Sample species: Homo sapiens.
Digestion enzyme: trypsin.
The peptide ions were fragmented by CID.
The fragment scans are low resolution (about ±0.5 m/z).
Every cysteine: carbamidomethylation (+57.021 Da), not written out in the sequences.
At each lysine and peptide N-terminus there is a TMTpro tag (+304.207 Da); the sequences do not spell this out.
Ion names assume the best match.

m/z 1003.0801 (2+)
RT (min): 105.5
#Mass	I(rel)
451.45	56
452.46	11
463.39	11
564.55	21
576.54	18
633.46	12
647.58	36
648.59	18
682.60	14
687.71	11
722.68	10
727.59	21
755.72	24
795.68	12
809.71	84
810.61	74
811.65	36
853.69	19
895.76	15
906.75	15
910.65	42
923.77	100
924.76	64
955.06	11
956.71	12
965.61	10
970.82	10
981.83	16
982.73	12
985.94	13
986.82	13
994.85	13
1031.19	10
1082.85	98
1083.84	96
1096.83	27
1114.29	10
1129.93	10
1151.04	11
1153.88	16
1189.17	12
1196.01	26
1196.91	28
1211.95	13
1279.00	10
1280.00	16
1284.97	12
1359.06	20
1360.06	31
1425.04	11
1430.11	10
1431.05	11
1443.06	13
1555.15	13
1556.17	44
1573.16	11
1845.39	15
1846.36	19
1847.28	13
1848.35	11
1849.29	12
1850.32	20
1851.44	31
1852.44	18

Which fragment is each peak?
923.77 b6, 1082.85 y6, 924.76 b6 13C, 451.45 y1, 647.58 b4, 564.55 y2, 727.59 y3, 648.59 b4 13C, 576.54 b3, 895.76 a6, 452.46 y1 13C, 463.39 b2

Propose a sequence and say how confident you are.
GTLAYLPEEYIK, 99%

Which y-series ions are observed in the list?
y1, y2, y3 and y6.

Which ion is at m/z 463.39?
Ion b2 is the peak at m/z 463.39: the first 2 residues (GT), charge 1+.

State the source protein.
Interleukin-1 receptor-associated kinase 1 (IRAK1, P51617), residues 386 to 397.

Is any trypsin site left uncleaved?
Missed sites: 0.